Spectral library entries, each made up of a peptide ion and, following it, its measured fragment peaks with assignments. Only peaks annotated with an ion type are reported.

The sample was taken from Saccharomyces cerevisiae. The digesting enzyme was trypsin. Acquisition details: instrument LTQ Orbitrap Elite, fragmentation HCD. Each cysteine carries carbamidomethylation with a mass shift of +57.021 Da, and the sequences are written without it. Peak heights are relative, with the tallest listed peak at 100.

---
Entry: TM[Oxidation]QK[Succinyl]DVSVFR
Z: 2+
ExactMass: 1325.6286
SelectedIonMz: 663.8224
peaks:
- [249.0914, 62.5, "b2+"]
- [322.1888, 36.5, "y2+"]
- [377.1476, 17.3, "b3+"]
- [508.2890, 58.8, "y4+"]
- [539.7802, 45.8, "y8++"]
- [607.3578, 27.2, "y5+"]
- [613.3001, 30.9, "y9++"]
- [631.8236, 59.2, "prec-CH4SO++"]
- [655.3149, 52.4, "prec-NH3++"]
- [722.3878, 82.1, "y6+"]
- [950.5015, 43.5, "y7+"]
- [1061.5265, 18.8, "y8-NH3+"]
- [1078.5586, 100.0, "y8+"]
Probability correct: 99%

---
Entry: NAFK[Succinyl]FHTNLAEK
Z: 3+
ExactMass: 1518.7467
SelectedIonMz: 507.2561
peaks:
- [120.0815, 16.3, "immonium F"]
- [129.1031, 13.3, "y1-H2O+"]
- [147.1140, 9.6, "y1+"]
- [158.0925, 38.9, "a2+"]
- [186.0877, 20.5, "b2+"]
- [347.1962, 5.5, "y3+"]
- [406.7169, 5.7, "y7++"]
- [469.2465, 5.7, "y11+++"]
- [480.2499, 28.4, "y8++"]
- [574.3221, 7.9, "y5+"]
- [594.3060, 38.1, "y9++"]
- [658.8455, 13.9, "y10-H2O++"]
- [667.8410, 100.0, "y10++"]
- [675.3754, 13.9, "y6+"]
- [694.3627, 9.1, "y11-H2O++"]
- [703.3580, 27.5, "y11++"]
- [812.4300, 17.3, "y7+"]
- [959.4985, 18.1, "y8+"]
Probability correct: 99%

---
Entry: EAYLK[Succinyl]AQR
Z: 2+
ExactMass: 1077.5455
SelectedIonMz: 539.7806
peaks:
- [136.0759, 48.0, "immonium Y"]
- [173.0914, 24.3, "a2+"]
- [175.1191, 19.8, "y1+"]
- [183.0760, 20.4, "b2-H2O+"]
- [201.0861, 26.9, "b2+"]
- [346.1381, 28.1, "b3-H2O+"]
- [358.2080, 28.7, "y5++"]
- [374.2152, 94.6, "y3+"]
- [431.2282, 17.0, "y6-NH3++"]
- [439.7410, 49.1, "y6++"]
- [531.2675, 26.3, "prec-NH3++"]
- [602.3277, 100.0, "y4+"]
- [715.4132, 82.6, "y5+"]
- [878.4763, 56.6, "y6+"]
Probability correct: 99%

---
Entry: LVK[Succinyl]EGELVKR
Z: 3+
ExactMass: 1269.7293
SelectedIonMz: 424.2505
peaks:
- [175.1192, 3.0, "y1+"]
- [185.1651, 37.3, "a2+"]
- [213.1601, 14.2, "b2+"]
- [258.1867, 7.0, "y4++"]
- [303.2138, 8.4, "y2+"]
- [328.1883, 4.2, "internal-VK[Succinyl]"]
- [330.1674, 1.9, "internal-K[Succinyl]E-CO"]
- [340.1487, 1.8, "internal-K[Succinyl]E-H2O"]
- [351.2179, 6.9, "y6++"]
- [353.5340, 3.3, "y8+++"]
- [358.1611, 5.3, "internal-K[Succinyl]E"]
- [386.5560, 5.0, "y9+++"]
- [386.8917, 5.4, "y9+++ isotope"]
- [402.2831, 12.5, "y3+"]
- [406.7324, 7.8, "y7-H2O++"]
- [415.7405, 14.0, "y7++"]
- [418.2485, 3.7, "prec-H2O+++"]
- [441.2702, 3.1, "b3+"]
- [515.3652, 6.5, "y4+"]
- [520.7943, 8.8, "y8-H2O++"]
- [529.7959, 100.0, "y8++"]
- [570.3257, 7.1, "y9-H2O++"]
- [579.3298, 39.3, "y9++"]
- [701.4312, 15.3, "y6+"]
- [830.4768, 10.9, "y7+"]
Probability correct: 99%

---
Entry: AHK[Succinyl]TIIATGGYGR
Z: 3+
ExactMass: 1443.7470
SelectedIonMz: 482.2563
peaks:
- [305.6512, 20.8, "y6++"]
- [395.2083, 19.5, "y3+"]
- [452.2313, 33.8, "y4+"]
- [476.2563, 51.6, "prec-H2O+++"]
- [509.2446, 100.0, "y5+"]
- [520.2567, 28.3, "b4-H2O+"]
- [538.2656, 47.1, "b4+"]
- [610.2936, 79.5, "y6+"]
- [633.3443, 37.4, "b5-H2O+"]
- [651.3445, 68.3, "b5+"]
- [663.3273, 59.2, "y7-H2O+"]
- [681.3323, 62.0, "y7+"]
- [764.4290, 38.8, "b6+"]
Probability correct: 99%